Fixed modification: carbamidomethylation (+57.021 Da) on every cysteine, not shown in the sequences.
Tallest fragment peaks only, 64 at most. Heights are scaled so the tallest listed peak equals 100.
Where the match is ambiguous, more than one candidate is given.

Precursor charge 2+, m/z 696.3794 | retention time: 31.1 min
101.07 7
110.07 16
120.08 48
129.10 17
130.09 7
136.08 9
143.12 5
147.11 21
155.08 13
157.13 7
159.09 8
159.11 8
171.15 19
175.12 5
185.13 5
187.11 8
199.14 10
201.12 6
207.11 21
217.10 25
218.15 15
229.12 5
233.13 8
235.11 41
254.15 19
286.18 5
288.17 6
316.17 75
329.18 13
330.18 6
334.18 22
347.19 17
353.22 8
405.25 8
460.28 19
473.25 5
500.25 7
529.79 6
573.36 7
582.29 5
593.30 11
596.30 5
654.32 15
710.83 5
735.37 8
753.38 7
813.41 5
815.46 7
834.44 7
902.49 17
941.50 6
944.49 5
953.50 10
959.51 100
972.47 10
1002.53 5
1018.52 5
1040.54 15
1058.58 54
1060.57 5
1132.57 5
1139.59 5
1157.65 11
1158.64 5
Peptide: FSVVGSNQLIEAK
Probability correct: 99%
PTMs: none
Molecular formula: C62H102N16O20
Backbone bonds with an ion: 10 of 12
Protein: Septin-2 (SEPTIN2, Q15019)
Protein positions: 237-249
Neutral mass: 1390.744 Da
Annotated peaks:
101.07 7 Imm-Q
110.07 16 n/a
120.08 48 Imm-F
129.10 17 y1-H2O+
130.09 7 y1-NH3+
136.08 9 n/a
143.12 5 n/a
147.11 21 y1+
155.08 13 n/a
157.13 7 n/a
159.09 8 n/a
159.11 8 internal SV-CO
171.15 19 internal VV-CO
175.12 5 n/a
185.13 5 n/a
187.11 8 internal SV
199.14 10 internal VV
201.12 6 y2-NH3+
207.11 21 a2+
217.10 25 b2-H2O+
218.15 15 y2+
229.12 5 n/a
233.13 8 n/a
235.11 41 b2+
254.15 19 n/a
286.18 5 internal SVV
288.17 6 n/a
316.17 75 b3-H2O+
329.18 13 y3-H2O+
330.18 6 n/a
334.18 22 b3+
347.19 17 y3+
353.22 8 n/a
405.25 8 n/a
460.28 19 y4+
473.25 5 n/a
500.25 7 n/a
529.79 6 y10++
573.36 7 y5+
582.29 5 n/a
593.30 11 n/a
596.30 5 n/a
654.32 15 n/a
710.83 5 n/a
735.37 8 n/a
753.38 7 n/a
813.41 5 n/a
815.46 7 y7+
834.44 7 n/a
902.49 17 y8+
941.50 6 y9-H2O+
944.49 5 n/a
953.50 10 n/a
959.51 100 y9+
972.47 10 n/a
1002.53 5 n/a
1018.52 5 n/a
1040.54 15 n/a
1058.58 54 y10+
1060.57 5 n/a
1132.57 5 n/a
1139.59 5 n/a
1157.65 11 y11+
1158.64 5 n/a

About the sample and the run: Material from Homo sapiens was analysed. The sample: run type: fraction series; strain: Hep3B; material: cells; health: hepatocellular carcinoma; method: Q Exactive, data-dependent LC-MS/MS; fraction: fraction 9. Fragmentation: HCD.